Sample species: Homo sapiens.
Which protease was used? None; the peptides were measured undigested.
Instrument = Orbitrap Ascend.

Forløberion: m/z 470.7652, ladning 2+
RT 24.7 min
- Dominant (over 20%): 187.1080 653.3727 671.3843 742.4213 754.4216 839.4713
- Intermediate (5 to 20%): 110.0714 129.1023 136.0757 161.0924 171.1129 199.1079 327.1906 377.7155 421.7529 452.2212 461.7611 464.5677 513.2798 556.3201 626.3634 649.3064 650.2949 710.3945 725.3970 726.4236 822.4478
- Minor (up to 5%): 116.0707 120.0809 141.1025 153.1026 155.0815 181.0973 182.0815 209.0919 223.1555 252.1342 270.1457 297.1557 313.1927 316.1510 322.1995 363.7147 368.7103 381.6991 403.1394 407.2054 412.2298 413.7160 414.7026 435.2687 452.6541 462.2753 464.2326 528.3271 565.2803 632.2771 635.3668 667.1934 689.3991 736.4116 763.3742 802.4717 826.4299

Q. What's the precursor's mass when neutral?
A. Result 939.516 Da; calc: (m/z − 1.00728) × 2.

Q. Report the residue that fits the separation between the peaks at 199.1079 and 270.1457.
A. Taking the difference yields 71.0378, in agreement with alanine (A), residue mass 71.0371.

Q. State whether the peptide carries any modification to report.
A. Modifications to report: none.

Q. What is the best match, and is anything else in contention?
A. TPASRIQPA
P(correct): 99%

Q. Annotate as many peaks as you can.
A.
| m/z | ion |
|---|---|
| 839.4713 | y8+ |
| 742.4213 | y7+ |
| 187.1080 | y2+ |
| 754.4216 | b7+ |
| 653.3727 | y6-H2O+ |
| 671.3843 | y6+ |
| 327.1906 | y6-H2O++ |
| 822.4478 | y8-NH3+ |
| 171.1129 | a2+ |
| 726.4236 | a7+ |
| 199.1079 | b2+ |
| 377.7155 | b7++ |
| 725.3970 | y7-NH3+ |
| 626.3634 | b6+ |
| 461.7611 | precursor-H2O++ |
| 513.2798 | b5+ |
| 736.4116 | b7-H2O+ |
| 297.1557 | y3-H2O+ |
| 270.1457 | b3+ |
| 181.0973 | b2-H2O+ |
| 252.1342 | b3-H2O+ |
| 412.2298 | int. PASR |
| 368.7103 | b7-H2O++ |

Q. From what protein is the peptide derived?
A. Casein kinase I isoform epsilon (CSNK1E, P49674), residues 351 to 359.

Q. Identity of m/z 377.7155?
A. m/z 377.7155, ion b7++, the first 7 residues (TPASRIQ), charge 2+.

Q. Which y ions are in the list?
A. y2, y6, y7 and y8.

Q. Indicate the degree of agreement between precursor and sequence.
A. Error +2.2 ppm vs. calculated m/z 470.7642.